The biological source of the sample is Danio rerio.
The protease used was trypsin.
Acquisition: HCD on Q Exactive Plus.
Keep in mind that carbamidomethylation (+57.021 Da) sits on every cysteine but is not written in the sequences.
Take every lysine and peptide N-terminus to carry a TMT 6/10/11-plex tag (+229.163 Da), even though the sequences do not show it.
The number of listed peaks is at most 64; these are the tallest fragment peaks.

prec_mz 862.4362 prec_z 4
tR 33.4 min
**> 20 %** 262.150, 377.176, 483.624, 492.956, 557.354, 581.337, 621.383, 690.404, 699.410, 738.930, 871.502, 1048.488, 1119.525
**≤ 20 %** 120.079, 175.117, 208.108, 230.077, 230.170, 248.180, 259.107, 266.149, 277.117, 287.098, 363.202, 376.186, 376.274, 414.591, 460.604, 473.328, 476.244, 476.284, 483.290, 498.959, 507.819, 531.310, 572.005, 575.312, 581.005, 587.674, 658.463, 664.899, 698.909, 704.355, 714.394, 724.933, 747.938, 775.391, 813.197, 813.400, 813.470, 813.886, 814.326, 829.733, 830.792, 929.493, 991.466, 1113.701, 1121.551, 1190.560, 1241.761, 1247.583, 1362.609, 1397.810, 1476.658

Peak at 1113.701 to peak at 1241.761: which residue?
A gap of 128.060 fits glutamine (Q), residue mass 128.059.

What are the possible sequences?
* KAPSTAVQSS[Phospho]PPPALNDGAAGESAEVVDSR (confidence 0.95)
* KAPSTAVQS[Phospho]SPPPALNDGAAGESAEVVDSR (confidence 0.05)
The peaks do not settle the modification site.

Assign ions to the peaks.
* 175.117 = y1
* 230.077 = internal ND
* 230.170 = intact tag
* 262.150 = y2
* 266.149 = internal PPA
* 287.098 = internal NDG
* 363.202 = internal PPPA
* 377.176 = y3
* 476.244 = y4
* 476.284 = internal PPPAL
* 507.819 = b6++
* 557.354 = b7++
* 575.312 = y5
* 621.383 = b8++
* 658.463 = b2
* 664.899 = b9++
* 699.410 = b10-H3PO4++
* 704.355 = y6
* 747.938 = b11-H3PO4++
* 775.391 = y7
* 929.493 = b14++
* 991.466 = y9
* 1048.488 = y10
* 1113.701 = b7
* 1119.525 = y11
* 1190.560 = y12
* 1241.761 = b8
* 1247.583 = y13
* 1362.609 = y14
* 1397.810 = b10-H3PO4
* 1476.658 = y15

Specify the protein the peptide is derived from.
Structural maintenance of chromosomes protein (smc4, E7FGC2), residues 26 to 55.

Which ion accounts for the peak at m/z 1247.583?
At m/z 1247.583 the ion is y13, which denotes the last 13 residues (GAAGESAEVVDSR), charge 1+.